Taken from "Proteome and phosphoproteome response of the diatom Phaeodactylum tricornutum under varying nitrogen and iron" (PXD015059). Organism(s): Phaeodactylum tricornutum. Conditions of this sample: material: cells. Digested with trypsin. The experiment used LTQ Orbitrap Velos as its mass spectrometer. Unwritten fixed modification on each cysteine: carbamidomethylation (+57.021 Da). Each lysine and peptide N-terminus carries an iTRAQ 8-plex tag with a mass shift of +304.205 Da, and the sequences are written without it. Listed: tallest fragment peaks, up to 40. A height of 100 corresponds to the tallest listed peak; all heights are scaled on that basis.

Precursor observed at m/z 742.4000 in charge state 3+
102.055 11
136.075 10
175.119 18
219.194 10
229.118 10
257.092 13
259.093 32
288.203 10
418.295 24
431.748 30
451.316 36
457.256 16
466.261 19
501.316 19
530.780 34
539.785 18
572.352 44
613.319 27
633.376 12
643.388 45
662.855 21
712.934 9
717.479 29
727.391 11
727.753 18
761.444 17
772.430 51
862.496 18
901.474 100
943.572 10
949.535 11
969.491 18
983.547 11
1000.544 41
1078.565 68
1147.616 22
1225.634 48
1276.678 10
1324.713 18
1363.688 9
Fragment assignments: 102.06 [imm. E] | 175.12 [y1] | 229.12 [internal VQ(+0.98)] | 259.09 [internal Q(+0.98)E] | 288.20 [y2] | 418.30 [b1] | 501.32 [y4] | 572.35 [y5] | 643.39 [y6] | 761.44 [b4] | 772.43 [y7] | 862.50 [b5] | 901.47 [y8] | 949.54 [b6] | 1000.54 [y9] | 1078.57 [b7] | 1147.62 [y10] | 1225.63 [b8] | 1324.71 [b9] | 1363.69 [y12]
Peptide call: ISQQTSEFVQ(+0.98)EAANVLR (confidence 0.99)
Molecular formula: C89[13C]7H157N26[15N]O33; Theoretical neutral mass: 2224.1642 Da; Error: +6.3 ppm; Intensity explained: 63%; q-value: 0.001; Source protein: Uncharacterized protein (PHATRDRAFT_bd1699, B7S470); Location: 204-220; Taxon: Phaeodactylum tricornutum; Precursor neutral mass: 2224.178 Da; Order not fixed by the main ion series: S2-Q4, N14-V15